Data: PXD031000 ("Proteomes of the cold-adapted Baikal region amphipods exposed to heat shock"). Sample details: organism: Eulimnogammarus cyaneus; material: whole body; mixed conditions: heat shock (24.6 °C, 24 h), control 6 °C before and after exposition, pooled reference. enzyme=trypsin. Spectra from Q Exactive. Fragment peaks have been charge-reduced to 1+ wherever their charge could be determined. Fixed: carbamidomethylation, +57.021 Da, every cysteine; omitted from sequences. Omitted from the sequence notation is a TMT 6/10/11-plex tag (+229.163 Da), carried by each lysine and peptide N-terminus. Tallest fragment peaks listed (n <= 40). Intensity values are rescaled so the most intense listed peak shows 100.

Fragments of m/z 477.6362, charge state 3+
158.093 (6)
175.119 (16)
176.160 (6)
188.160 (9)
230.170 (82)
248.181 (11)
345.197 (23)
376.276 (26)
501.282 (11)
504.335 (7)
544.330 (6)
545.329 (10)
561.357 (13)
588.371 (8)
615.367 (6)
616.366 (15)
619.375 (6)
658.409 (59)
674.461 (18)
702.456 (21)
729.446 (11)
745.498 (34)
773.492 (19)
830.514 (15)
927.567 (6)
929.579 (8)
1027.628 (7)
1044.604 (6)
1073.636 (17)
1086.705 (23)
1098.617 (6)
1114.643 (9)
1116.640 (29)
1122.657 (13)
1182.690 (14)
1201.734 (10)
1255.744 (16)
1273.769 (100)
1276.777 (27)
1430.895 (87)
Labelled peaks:
| m/z | ion |
|---|---|
| 376.276 | y1 +K |
| 504.335 | y2 +Q |
| 561.357 | y3 +G |
| 658.409 | y4 +P |
| 729.446 | y5 +A |
| 1086.705 | y6 +K |
| 345.197 | b1 +D |
| 702.456 | b2 +K |
| 773.492 | b3 +A |
| 927.567 | b5 +PG |
| 544.330 | y3-NH3 |
| 674.461 | a2 |
| 745.498 | a3 |
| 1430.895 | precursor |
| 230.170 | cleaved tag |
Proposed peptides: {"DKAPGQK": 0.99}
Modified residues: only the fixed ones; Intensity explained: 53%; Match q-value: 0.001